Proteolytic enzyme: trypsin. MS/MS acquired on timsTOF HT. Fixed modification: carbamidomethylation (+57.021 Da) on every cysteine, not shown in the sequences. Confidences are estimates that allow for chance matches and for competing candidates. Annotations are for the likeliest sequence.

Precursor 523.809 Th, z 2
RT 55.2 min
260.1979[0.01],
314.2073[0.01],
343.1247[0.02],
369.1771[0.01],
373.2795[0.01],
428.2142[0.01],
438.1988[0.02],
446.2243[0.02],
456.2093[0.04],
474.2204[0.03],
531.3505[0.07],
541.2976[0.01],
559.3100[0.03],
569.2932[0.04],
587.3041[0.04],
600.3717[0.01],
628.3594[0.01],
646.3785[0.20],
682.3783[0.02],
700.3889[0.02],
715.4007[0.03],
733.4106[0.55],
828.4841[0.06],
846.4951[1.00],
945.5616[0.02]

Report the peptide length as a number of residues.
Peptide length = 10 residues.

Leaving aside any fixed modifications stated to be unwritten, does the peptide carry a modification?
Yes. Reportable: deamidation on N5.

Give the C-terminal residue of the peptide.
Lysine, symbol K.

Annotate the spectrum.
y8 846.4951
y7 733.4106
y6 646.3785
y5 531.3505
y8-H2O 828.4841
y7-H2O 715.4007
y9 945.5616
y3 373.2795
b3 314.2073
y2 260.1979

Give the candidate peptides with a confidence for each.
TVLSN(deam)GTIIK (0.99)

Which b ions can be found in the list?
b3.

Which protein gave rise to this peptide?
Uncharacterized protein (A0A6M4B9V7, Pseudomonas phage), residues 112 to 121.